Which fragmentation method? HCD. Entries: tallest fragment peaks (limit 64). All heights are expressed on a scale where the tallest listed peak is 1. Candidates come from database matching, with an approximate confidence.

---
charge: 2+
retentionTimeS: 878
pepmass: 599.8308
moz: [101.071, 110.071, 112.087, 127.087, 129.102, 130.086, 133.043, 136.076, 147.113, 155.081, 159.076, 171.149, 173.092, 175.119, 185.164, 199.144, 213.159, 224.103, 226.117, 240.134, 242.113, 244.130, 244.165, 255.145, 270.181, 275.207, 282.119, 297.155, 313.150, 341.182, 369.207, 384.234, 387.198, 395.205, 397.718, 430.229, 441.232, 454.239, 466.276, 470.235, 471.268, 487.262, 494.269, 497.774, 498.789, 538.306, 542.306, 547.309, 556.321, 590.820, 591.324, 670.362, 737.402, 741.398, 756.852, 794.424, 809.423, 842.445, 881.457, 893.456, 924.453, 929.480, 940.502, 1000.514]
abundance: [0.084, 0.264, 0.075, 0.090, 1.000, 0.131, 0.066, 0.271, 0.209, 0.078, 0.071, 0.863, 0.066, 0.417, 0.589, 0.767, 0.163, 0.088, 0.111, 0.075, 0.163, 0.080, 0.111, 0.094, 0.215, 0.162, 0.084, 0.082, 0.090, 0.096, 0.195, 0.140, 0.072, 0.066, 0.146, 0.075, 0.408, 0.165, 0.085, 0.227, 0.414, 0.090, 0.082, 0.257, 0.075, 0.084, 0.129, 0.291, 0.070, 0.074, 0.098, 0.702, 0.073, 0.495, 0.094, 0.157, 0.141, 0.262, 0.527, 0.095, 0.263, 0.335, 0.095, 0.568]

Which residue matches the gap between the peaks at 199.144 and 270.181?
Gap: 71.037 | Match: alanine (A) | Residue mass: 71.037

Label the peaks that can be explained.
y1 +R (175.119), y4 +PAQ (471.268), y5 +A (542.306), y7 +AG (670.362), y8 +A (741.398), y9 +T (842.445), y10 +S (929.480), y11 +A (1000.514), b2 +VV (199.144), b3 +A (270.181), y4-NH3 (454.239), a2 (171.149), prec-H2O^2 (590.820), internal-TA-H2O (155.081), internal-AS (159.076), internal-TA (173.092), internal-GAP (226.117), internal-APA (240.134), internal-TAA (244.130), internal-PAQ (297.155), imm. Q (101.071), imm. R-NH3 (112.087), prec-H2O^2 M+1 (591.324)

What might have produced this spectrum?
{"VVASTAAGAPAQR": "almost certain"}